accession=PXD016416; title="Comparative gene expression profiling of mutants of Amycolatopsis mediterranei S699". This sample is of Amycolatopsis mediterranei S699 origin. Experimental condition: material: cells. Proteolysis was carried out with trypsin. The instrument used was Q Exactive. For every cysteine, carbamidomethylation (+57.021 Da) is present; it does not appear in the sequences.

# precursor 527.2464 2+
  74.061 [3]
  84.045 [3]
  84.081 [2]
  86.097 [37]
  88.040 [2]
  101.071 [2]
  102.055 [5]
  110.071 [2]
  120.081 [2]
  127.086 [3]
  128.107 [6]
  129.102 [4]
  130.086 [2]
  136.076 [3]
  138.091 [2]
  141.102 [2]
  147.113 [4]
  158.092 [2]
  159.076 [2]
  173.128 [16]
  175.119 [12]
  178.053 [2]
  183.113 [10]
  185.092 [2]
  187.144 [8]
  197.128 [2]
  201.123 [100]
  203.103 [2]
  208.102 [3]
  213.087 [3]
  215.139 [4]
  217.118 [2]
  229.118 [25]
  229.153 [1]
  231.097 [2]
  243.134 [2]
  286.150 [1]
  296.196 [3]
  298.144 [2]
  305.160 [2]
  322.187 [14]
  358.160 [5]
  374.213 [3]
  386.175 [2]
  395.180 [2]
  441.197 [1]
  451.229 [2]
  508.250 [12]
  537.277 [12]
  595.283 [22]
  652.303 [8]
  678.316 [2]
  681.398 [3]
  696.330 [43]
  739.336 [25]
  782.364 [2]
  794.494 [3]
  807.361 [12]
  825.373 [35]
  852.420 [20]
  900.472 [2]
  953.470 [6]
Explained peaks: 175.119: y1 +R | 322.187: y2 +F | 451.229: y3 +E | 508.250: y4 +G | 595.283: y5 +S | 298.144: y5^2+ | 696.330: y6 +T | 825.373: y7 +E | 229.118: b2 +DL | 358.160: b3 +E | 158.092: y1-NH3 | 305.160: y2-NH3 | 678.316: y6-H2O | 807.361: y7-H2O | 441.197: b4-H2O | 88.040: a1 | 201.123: a2 | 203.103: internal ET-CO | 213.087: internal ET-H2O | 215.139: internal LE-CO | 231.097: internal ET | 243.134: internal LE | 74.061: imm T | 84.045: imm E-H2O | 86.097: imm L/I | 102.055: imm E | 120.081: imm F
Proposed peptide: DLETSGEFR
ID confidence: almost certain, 99%
Alternative assignments: nothing close
PTMs: none
Precursor mass error: +0.8 ppm
Bond coverage: 7 of 8
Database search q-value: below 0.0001
Observed mass: 1052.478 Da
Order taken from the database: D1-L2
Probably mixed in: VTLSDYAQR, 2+, precursor 526.77. Ions: 374.213: y3 | 537.277: y4 | 652.303: y5 | 739.336: y6 | 852.420: y7 | 953.470: y8